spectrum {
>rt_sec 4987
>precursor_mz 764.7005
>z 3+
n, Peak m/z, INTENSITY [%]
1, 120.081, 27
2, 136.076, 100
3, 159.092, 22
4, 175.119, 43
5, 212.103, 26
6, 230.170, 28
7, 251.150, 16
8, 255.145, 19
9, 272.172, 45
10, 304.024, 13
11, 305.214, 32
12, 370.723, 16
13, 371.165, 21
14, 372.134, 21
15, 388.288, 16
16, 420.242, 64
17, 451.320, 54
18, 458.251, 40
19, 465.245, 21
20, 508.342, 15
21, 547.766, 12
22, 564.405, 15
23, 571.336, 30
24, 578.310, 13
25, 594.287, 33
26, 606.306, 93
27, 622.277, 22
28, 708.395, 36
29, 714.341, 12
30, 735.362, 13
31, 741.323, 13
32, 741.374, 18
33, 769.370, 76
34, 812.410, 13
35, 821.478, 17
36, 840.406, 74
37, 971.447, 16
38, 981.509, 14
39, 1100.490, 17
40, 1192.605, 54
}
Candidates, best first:
#1 [TMTpro]-N[Deamidated]GEYAMEPNC[Carbamidomethyl]LHIWPR: very strong, 99%
PTMs: a TMTpro tag on the N-terminus, deamidation on N1 and carbamidomethylation on C10; Mass error: +0.4 ppm; Explained intensity: 76%; Cleavages seen: 13 of 15; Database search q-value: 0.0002; Source protein: Kynurenine 3-monooxygenase (Kmo, O88867); Residues: 203-218; Organism: Rattus norvegicus; Neutral mass: 2291.080 Da; Residues the ladder does not order: G2-E3, P8-N9
Ion assignments:
| m/z | ion |
|---|---|
| 136.076 | imm(Y) |
| 159.092 | imm(W) |
| 175.119 | y1 |
| 212.103 | int PN |
| 251.150 | int LH |
| 255.145 | y2-NH3 |
| 272.172 | y2 |
| 305.214 | tag ion |
| 372.134 | int PNC[Carbamidomethyl] |
| 420.242 | b1 |
| 458.251 | y3 |
| 571.336 | y4 |
| 578.310 | a3 |
| 606.306 | b3 |
| 622.277 | int PNC[Carbamidomethyl]LH |
| 708.395 | y5 |
| 735.362 | int PNC[Carbamidomethyl]LHI |
| 741.374 | a4 |
| 769.370 | b4 |
| 812.410 | a5 |
| 821.478 | y6 |
| 840.406 | b5 |
| 971.447 | b6 |
| 981.509 | y7 |
| 1100.490 | b7 |
| 1192.605 | y9 |

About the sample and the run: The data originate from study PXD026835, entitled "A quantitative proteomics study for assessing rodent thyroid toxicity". In terms of species, the sample is from Rattus norvegicus. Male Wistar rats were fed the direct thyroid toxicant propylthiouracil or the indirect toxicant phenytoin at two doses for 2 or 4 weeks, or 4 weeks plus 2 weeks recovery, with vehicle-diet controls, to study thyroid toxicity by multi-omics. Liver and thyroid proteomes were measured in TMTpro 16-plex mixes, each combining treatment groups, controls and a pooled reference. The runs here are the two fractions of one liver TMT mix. Sample conditions: strain: Wistar (RjHan:WI), male; material: liver; fraction: 2. For digestion, trypsin was used. Spectra were acquired by HCD fragmentation; the instrument was Q Exactive HF.